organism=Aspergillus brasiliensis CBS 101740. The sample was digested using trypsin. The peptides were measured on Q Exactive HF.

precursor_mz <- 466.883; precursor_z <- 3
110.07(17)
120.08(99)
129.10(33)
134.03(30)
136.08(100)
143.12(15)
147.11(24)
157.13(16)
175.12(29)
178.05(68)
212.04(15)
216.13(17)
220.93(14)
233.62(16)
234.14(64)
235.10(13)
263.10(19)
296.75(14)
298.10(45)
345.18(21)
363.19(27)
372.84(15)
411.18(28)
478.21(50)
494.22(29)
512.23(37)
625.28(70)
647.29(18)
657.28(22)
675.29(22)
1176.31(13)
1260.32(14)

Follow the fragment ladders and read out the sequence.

The precursor sits at m/z 466.883 with charge 3+, so the neutral mass is 1397.627 Da.

From a start of water plus a proton (19.018), the y ions read from the C-terminal end:
y1 147.11: +128.09 = K
y2 234.14: +87.03 = S
y3 363.19: +129.05 = E
y4 478.21: +115.02 = D
y5 625.28: +147.07 = F
From the last y ion up to MH+: 773.35 = residues left unassigned

b series, reading in from the N-terminus, initial value a proton (1.007):
b2 298.10: +297.09 = a gap that could be C(+57.02) + H
b3 411.18: +113.08 = L/I
b4 512.23: +101.05 = T
b5 675.29: +163.06 = Y

Joining the ladders at b 675.29 and y 625.28: 99.07 = V

Partial sequence: (297.09 Da)LTYVFDESK. Read L as L or I.

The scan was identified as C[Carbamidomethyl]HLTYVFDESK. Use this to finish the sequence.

C[Carbamidomethyl]H accounts for the 297.09 gap (calc. 297.090).
Peptide mass: 1397.629 Da (calculated).

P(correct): 99%
Identified fragments: Imm-H (110.07) | Imm-F (120.08) | y1-H2O (129.10) | Imm-Y (136.08) | y1 (147.11) | y2-H2O (216.13) | y2 (234.14) | internal FD-CO (235.10) | internal FD (263.10) | b2 (298.10) | y3-H2O (345.18) | y3 (363.19) | b3 (411.18) | y4 (478.21) | b4-H2O (494.22) | b4 (512.23) | y5 (625.28) | a5 (647.29) | b5-H2O (657.28) | b5 (675.29)